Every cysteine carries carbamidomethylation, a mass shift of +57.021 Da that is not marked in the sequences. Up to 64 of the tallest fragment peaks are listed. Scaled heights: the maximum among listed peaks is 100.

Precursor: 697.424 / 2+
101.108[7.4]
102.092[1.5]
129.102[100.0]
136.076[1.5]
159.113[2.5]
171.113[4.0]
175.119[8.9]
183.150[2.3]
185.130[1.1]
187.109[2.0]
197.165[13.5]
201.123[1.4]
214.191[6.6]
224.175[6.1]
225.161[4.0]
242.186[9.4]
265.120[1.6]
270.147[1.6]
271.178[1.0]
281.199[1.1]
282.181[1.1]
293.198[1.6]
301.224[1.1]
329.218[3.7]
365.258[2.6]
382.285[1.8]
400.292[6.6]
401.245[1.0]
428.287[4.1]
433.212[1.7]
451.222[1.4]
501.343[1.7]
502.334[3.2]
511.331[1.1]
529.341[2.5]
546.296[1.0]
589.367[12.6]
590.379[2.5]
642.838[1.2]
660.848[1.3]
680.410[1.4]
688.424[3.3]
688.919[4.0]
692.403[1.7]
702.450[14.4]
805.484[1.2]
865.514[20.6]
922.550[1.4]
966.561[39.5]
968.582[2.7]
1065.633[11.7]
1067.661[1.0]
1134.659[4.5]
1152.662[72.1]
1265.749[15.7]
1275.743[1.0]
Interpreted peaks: a1 at 101.108, Y immonium at 136.076, int(SV-CO) at 159.113, y1 at 175.119, int(SV) at 187.109, int(IS) at 201.123, a2 at 214.191, b2-H2O at 224.175, b2-NH3 at 225.161, b2 at 242.186, int(TY) at 265.120, y2-NH3 at 271.178, a3 at 301.224, b3 at 329.218, a4 at 400.292, b4 at 428.287, int(SVTY) at 451.222, y4 at 502.334, y5 at 589.367, precursor-H2O 2+ at 688.424, precursor-H2O 2+ isotope at 688.919, b6 at 692.403, y6 at 702.450, b7 at 805.484, y7 at 865.514, y8 at 966.561, y9 at 1065.633, y10-H2O at 1134.659, y10 at 1152.662, y11 at 1265.749
Best hit: KISVTYISTLIR
Estimated probability: 0.99
Theoretical neutral mass: 1392.8341 Da | Residues whose order the peaks leave open: T9-I11

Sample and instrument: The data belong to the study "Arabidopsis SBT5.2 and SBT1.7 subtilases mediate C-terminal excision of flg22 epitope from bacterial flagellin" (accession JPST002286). Recorded for this sample: organism: Arabidopsis thaliana; strain: Columbia; material: native 2D gel piece of submerged culture medium; genotype: wild type; medium: B5 liquid medium with 1% sucrose; extract: in-gel Lys-C/trypsin digest. Proteins were cut into peptides with trypsin. Acquired on Q Exactive with HCD.